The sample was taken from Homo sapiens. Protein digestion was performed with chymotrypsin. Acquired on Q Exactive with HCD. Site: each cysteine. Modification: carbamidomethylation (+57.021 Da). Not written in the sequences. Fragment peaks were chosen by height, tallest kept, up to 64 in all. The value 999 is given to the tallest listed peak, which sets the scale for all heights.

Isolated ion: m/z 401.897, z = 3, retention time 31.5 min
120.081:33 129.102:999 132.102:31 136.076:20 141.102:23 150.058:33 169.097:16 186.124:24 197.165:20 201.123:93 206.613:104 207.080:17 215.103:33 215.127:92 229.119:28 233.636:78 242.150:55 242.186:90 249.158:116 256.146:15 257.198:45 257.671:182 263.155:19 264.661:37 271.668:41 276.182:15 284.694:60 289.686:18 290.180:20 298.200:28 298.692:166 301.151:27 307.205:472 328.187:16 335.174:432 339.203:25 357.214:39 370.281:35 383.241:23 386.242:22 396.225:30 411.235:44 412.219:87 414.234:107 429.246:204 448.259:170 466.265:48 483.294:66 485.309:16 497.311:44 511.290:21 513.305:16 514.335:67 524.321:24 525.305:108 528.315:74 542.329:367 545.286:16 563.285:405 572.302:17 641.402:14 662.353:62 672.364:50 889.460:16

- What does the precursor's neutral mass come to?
  1202.669 Da [(m/z − 1.00728) × 3].

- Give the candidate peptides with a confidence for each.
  {"KKGDIVDIKGM": "99%"}

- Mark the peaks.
  129.10 b2(2+), 335.17 y3, 563.29 y5, 542.33 b5, 429.25 b4, 448.26 y4, 525.31 b5-NH3, 414.23 internal KGDI, 206.61 b4-NH3(2+), 201.12 internal DI-CO, 215.13 b4(2+), 242.19 internal IK, 412.22 b4-NH3, 514.34 a5, 662.35 y6, 257.20 b2, 411.24 b4-H2O, 271.67 b5(2+), 357.21 internal DIK, 215.10 internal VD, 150.06 y1, 396.23 prec-NH3(3+), 229.12 internal DI, 301.15 internal KGD, 186.12 internal KG, 524.32 b5-H2O, 263.16 b5-NH3(2+), 207.08 y2, 328.19 internal DIV, 641.40 b6